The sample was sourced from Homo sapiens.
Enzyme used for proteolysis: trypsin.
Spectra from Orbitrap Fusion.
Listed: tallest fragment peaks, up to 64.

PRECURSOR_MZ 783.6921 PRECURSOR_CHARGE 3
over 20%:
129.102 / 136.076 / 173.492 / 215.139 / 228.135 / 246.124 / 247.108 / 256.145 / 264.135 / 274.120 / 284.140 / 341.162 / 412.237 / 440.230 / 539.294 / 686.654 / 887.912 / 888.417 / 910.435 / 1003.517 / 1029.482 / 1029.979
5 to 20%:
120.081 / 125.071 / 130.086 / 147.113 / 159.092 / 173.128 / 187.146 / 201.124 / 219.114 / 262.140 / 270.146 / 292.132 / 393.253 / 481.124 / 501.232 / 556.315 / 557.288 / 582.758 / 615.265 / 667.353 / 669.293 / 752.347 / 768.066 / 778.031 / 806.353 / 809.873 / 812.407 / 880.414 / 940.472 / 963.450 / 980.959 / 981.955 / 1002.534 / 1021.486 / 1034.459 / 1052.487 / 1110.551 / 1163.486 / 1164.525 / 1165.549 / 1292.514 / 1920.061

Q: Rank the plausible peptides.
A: QYPWGVVQVENENHC(cm)DFVK (prob. 99%)

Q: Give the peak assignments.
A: [(120.081, "F immonium"), (129.102, "y(1)-H2O"), (130.086, "y(1)-NH3"), (136.076, "Y immonium"), (147.113, "y(1)"), (159.092, "W immonium"), (246.124, "y(4)-NH3²⁺"), (264.135, "a(2)"), (274.120, "b(2)-H2O"), (292.132, "b(2)"), (341.162, "int PWG"), (393.253, "y(3)"), (440.230, "int PWGV"), (615.265, "b(5)-NH3"), (669.293, "y(5)"), (686.654, "y(17)³⁺"), (778.031, "parent-NH3³⁺"), (806.353, "y(6)"), (809.873, "y(13)²⁺"), (812.407, "b(7)-H2O"), (887.912, "y(15)²⁺"), (888.417, "y(15)²⁺ M+1"), (940.472, "b(8)-H2O"), (980.959, "y(16)²⁺"), (1029.482, "y(17)²⁺"), (1029.979, "y(17)²⁺ M+1"), (1163.486, "y(9)"), (1292.514, "y(10)")]